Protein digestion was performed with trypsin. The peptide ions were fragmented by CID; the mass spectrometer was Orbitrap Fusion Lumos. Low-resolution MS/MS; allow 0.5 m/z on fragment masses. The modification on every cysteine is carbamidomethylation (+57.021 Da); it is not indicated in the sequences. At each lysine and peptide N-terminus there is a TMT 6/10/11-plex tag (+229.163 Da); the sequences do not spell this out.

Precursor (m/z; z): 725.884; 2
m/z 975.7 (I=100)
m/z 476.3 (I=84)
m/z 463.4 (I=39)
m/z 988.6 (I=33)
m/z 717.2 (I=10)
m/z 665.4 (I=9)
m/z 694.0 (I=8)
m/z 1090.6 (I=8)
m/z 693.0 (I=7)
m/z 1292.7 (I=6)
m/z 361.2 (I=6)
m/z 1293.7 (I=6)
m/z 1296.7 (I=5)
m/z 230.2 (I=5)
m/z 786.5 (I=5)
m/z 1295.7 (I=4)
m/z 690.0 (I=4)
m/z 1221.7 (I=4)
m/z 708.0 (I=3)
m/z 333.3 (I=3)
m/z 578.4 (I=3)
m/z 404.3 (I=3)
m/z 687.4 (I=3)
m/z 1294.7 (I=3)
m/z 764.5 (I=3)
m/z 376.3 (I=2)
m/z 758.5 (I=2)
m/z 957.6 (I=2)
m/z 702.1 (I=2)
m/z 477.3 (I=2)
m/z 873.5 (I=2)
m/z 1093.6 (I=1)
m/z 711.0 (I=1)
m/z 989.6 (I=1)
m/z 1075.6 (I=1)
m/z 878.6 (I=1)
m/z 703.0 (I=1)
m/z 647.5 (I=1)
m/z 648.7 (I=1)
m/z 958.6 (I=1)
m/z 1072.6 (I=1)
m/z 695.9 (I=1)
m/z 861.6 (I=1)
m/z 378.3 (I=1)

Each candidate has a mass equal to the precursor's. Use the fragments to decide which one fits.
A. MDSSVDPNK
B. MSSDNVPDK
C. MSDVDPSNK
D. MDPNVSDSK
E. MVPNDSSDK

Chosen: D (MDPNVSDSK).

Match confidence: 99%
Marked peaks:
- y7, 975.7
- b2, 476.3
- y2, 463.4
- b7, 988.6
- precursor-18(2+), 717.2
- y4, 665.4
- y8, 1090.6
- b1, 361.2
- b5, 786.5
- y3, 578.4
- b4, 687.4
- y5, 764.5
- y1, 376.3
- a5, 758.5
- y7-18, 957.6
- b2 13C, 477.3
- b6, 873.5
- b7 13C, 989.6
- b8, 1075.6
- y8-18, 1072.6